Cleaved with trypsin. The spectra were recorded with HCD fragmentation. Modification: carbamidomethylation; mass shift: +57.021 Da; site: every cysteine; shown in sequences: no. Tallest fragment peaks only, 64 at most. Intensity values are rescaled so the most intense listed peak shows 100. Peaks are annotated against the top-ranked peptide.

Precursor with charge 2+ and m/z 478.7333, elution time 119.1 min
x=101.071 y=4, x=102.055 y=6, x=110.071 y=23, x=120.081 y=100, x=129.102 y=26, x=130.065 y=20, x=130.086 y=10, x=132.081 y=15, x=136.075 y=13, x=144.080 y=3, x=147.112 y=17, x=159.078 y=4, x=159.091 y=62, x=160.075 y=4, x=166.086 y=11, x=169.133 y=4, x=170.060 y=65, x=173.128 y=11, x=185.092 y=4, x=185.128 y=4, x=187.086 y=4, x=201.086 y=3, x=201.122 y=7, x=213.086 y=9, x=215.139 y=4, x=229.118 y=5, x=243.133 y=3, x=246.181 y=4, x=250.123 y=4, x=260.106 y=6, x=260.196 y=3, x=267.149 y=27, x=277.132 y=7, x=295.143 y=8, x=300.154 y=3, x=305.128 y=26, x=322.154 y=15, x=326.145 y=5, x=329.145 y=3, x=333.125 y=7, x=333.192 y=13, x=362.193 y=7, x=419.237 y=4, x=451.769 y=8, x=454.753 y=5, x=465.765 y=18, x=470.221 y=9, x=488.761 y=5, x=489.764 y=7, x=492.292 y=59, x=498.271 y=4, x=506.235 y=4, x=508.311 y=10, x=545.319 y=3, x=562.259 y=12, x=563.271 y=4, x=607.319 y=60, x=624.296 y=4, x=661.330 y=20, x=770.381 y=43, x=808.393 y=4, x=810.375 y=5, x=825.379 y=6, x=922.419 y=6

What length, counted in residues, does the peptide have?
The peptide has 7 residues.

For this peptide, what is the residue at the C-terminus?
F, that is, phenylalanine.

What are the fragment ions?
166.086 [y1+ +F] | 492.292 [y4+ +ARV] | 607.319 [y5+ +D] | 770.381 [y6+ +Y] | 322.154 [a2+] | 470.221 [precursor-NH3++] | 506.235 [internal YDAR] | 120.081 [imm. F] | 136.075 [imm. Y] | 159.091 [imm. W]

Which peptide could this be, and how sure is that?
* WYDARVF	probable, 95%